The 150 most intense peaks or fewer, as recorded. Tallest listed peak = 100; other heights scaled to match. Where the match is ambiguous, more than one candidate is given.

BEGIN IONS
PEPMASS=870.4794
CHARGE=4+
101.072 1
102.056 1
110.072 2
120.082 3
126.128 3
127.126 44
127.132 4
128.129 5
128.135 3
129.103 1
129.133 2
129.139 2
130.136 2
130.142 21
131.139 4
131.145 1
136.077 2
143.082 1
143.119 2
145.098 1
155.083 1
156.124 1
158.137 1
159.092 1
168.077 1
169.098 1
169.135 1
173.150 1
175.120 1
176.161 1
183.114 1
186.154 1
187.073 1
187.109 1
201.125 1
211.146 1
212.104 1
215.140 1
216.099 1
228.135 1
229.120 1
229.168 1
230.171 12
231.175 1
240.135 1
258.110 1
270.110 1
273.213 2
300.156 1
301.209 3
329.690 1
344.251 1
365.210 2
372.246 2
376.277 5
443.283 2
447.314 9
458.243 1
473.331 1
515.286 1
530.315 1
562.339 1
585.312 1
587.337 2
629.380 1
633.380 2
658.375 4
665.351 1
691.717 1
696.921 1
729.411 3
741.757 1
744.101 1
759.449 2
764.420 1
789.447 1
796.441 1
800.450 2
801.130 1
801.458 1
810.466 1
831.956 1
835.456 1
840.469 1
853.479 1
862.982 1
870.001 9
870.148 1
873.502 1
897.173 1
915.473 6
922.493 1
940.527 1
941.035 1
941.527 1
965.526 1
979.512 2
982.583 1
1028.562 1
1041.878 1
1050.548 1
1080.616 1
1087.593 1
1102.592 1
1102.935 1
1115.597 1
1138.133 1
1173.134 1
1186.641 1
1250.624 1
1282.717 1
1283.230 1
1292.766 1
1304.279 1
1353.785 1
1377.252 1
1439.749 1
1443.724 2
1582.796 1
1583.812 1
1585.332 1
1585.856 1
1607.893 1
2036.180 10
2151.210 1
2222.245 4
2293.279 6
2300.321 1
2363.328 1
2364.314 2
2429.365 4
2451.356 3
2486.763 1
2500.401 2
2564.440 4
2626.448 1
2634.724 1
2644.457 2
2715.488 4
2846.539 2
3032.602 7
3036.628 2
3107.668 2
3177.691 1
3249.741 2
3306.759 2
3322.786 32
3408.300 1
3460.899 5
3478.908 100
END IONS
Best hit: [+229.1629]-AAASGAAADLSAAADK[+229.1629]AK[+229.1629]AEAGSAMADAK[+229.1629]
Probability correct: 99%
Not ruled out: n/a
Modified residues: a TMT 6/10/11-plex tag on the N-terminus, a TMT 6/10/11-plex tag on K16, a TMT 6/10/11-plex tag on K18 and a TMT 6/10/11-plex tag on K29 | Calculated monoisotopic mass: 3477.8909 Da | Precursor error: -0.7 ppm | Cleavages seen: 27 of 28 | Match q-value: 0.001 | Source protein: LIPOPROTEIN (H16_A3341, Q0K6G1) | Protein positions: 61-89 | Taxon: Cupriavidus necator | Neutral mass: 3477.888 Da | Order not shown by the fragments: K16-A17
Peak annotations: y1 at 376.277; y2 at 447.314; y3 at 562.339; y4 at 633.380; y5 at 764.420; y6 at 835.456; y7 at 922.493; y8 at 979.512; y9 at 1050.548; y11 at 1250.624; y12 at 1607.893; y14 at 2036.180; y15 at 2151.210; y16 at 2222.245; y17 at 2293.279; y19 at 2451.356; y20 at 2564.440; y20 2+ at 1282.717; y26 at 3036.628; y27 at 3107.668; b1 at 301.209; b2 at 372.246; b3 at 443.283; b4 at 530.315; b5 at 587.337; b6 at 658.375; b7 at 729.411; b8 at 800.450; b9 at 915.473; b10 at 1028.562; b11 at 1115.597; b15 at 1443.724; b19 at 2300.321; b20 at 2429.365; b20 3+ at 810.466; b21 at 2500.401; b23 at 2644.457; b24 at 2715.488; b25 at 2846.539; b27 at 3032.602; y17-H2O 2+ at 1138.133; b23-H2O at 2626.448; a1 at 273.213; a2 at 344.251; a11 at 1087.593; precursor at 3478.908; int. ASG at 216.099; int. AAD at 258.110; int. ADL at 300.156; int. AK[+229.1629]AE at 629.380; immonium E at 102.056; cleaved tag at 230.171; reporter ion at 126.128; reporter ion at 127.126; reporter ion at 127.132; reporter ion at 128.129; reporter ion at 128.135; reporter ion at 129.133; reporter ion at 129.139; reporter ion at 130.136; reporter ion at 130.142; reporter ion at 131.139; reporter ion at 131.145; cleaved tag isotope at 231.175; b8 isotope at 801.458; y20 2+ isotope at 1283.230

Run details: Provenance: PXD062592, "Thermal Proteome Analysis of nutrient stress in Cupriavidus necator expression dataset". Source organism: Cupriavidus necator H16. Conditions of this sample: strain: H16; material: cells. Digestion was done with trypsin. For these measurements the instrument was Q Exactive. The software merged each recognised isotope cluster into one peak at charge 1.